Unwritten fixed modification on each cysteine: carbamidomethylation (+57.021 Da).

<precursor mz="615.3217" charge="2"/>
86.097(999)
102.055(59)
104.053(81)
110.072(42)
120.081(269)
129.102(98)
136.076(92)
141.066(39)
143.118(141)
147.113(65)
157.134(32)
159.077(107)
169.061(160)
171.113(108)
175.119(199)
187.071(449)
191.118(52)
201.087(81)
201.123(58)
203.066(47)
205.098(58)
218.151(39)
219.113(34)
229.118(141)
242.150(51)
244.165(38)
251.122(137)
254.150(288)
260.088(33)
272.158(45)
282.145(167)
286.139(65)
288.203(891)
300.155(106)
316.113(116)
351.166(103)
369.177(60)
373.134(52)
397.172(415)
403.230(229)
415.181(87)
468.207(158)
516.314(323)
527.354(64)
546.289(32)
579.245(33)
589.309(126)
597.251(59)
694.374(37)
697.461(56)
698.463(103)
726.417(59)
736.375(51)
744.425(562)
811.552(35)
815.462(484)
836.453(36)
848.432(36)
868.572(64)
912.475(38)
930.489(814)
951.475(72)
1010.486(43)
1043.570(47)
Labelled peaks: 175.119 (y1) | 288.203 (y2) | 403.230 (y3) | 516.314 (y4) | 744.425 (y6) | 815.462 (y7) | 930.489 (y8) | 1043.570 (y9) | 187.071 (b2) | 300.155 (b3) | 415.181 (b4) | 726.417 (y6-H2O) | 912.475 (y8-H2O) | 169.061 (b2-H2O) | 282.145 (b3-H2O) | 397.172 (b4-H2O) | 468.207 (b5-H2O) | 597.251 (b6-H2O) | 102.055 (a1) | 159.077 (a2) | 272.158 (a3) | 143.118 (int. GI-CO) | 171.113 (int. GI) | 201.087 (int. AE) | 201.123 (int. ID-CO) | 229.118 (int. ID) | 286.139 (int. GID) | 316.113 (int. DAE) | 86.097 (immonium L/I)
First choice: EGIDAEVIDLR (confident)
Mods: none; Molecular formula: C52H88N14O20; Intensity explained: 74%; Bonds covered: 8 of 10; Residues the ladder does not order: E1-G2, E6-V7

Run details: The sample was prepared from Methylocystis hydrogenophila. Recorded for this sample: strain: SC2; material: cells. Proteolytic enzyme: trypsin. Instrument for these spectra: Q Exactive.